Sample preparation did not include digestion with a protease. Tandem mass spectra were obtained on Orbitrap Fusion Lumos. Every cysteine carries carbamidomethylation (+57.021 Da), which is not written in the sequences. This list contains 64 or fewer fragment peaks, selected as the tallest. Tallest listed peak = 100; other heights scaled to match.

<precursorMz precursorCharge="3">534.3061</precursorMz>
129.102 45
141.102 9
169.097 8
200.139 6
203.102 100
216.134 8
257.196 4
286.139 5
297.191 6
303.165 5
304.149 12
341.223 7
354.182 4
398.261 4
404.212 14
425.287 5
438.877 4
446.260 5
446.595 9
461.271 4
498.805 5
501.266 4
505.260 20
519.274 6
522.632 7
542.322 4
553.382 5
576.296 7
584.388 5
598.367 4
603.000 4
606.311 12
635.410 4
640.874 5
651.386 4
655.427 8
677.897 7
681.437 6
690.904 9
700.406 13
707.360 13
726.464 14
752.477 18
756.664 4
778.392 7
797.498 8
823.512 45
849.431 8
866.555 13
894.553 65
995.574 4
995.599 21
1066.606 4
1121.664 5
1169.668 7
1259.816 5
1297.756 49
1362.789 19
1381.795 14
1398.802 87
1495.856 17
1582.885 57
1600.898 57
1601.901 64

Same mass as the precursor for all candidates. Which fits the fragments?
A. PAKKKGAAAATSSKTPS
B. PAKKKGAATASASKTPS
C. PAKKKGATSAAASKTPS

Option: A; peptide: PAKKKGAAAATSSKTPS. Compare the matched b and y ions: 22 for A, 15 for B and 13 for C.

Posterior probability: 99%
Fragment annotation: y2 = 203.102, y3 = 304.149, y5 = 519.274, y6 = 606.311, y7 = 707.360, y7²⁺ = 354.182, y8 = 778.392, y9 = 849.431, b2 = 169.097, b3 = 297.191, b4 = 425.287, b5 = 553.382, b7 = 681.437, b7²⁺ = 341.223, b8 = 752.477, b9 = 823.512, b10 = 894.553, b11 = 995.599, b13 = 1169.668, b14 = 1297.756, b15 = 1398.802, b16 = 1495.856, y3-H2O = 286.139, y5-H2O = 501.266, b14-NH3²⁺ = 640.874, b15-H2O²⁺ = 690.904, a2 = 141.102, a10 = 866.555, p = 1600.898, int AK = 200.139, int SK = 216.134, int KK = 257.196, int SSK = 303.165, int TSSK = 404.212, p+i = 1601.901